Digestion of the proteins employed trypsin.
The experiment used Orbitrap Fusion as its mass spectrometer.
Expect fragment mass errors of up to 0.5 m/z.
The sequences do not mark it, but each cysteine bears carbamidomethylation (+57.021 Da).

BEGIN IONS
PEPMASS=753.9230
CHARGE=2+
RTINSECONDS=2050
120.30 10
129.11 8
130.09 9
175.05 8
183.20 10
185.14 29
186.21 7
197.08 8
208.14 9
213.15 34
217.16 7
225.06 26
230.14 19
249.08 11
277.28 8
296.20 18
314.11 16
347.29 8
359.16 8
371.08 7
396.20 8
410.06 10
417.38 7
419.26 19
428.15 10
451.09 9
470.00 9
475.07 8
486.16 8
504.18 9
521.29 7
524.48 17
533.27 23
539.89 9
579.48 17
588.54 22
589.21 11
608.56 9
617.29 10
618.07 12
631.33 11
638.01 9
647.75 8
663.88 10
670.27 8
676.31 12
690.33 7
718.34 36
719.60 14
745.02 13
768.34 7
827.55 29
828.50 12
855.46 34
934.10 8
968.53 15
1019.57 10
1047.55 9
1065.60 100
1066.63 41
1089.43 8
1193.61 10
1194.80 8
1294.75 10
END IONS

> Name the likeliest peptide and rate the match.
VLTQPLHTLSGGQR
Confidence in the match: 0.99

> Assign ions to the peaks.
175.05 is y1 | 185.14 is a2 | 213.15 is b2 | 296.20 is b3-18 | 314.11 is b3 | 417.38 is y4 | 428.15 is y8(2+) | 504.18 is y5 | 521.29 is b5-18 | 533.27 is y10(2+) | 617.29 is y6 | 647.75 is y12(2+) | 718.34 is y7 | 745.02 is precursor-18(2+) | 855.46 is y8 | 968.53 is y9 | 1047.55 is y10-18 | 1065.60 is y10 | 1066.63 is y10 isotope | 1193.61 is y11 | 1194.80 is y11 isotope | 1294.75 is y12

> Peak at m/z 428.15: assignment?
The ion at m/z 428.15 is y8(2+), corresponding to the last 8 residues (HTLSGGQR), charge 2+.

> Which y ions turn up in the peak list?
y1, y4, y5, y6, y7, y8, y9, y10, y11 and y12.

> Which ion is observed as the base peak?
The peak at m/z 1065.60 is the ion y10, which here means the last 10 residues (PLHTLSGGQR), charge 1+.

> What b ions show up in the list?
b2 and b3.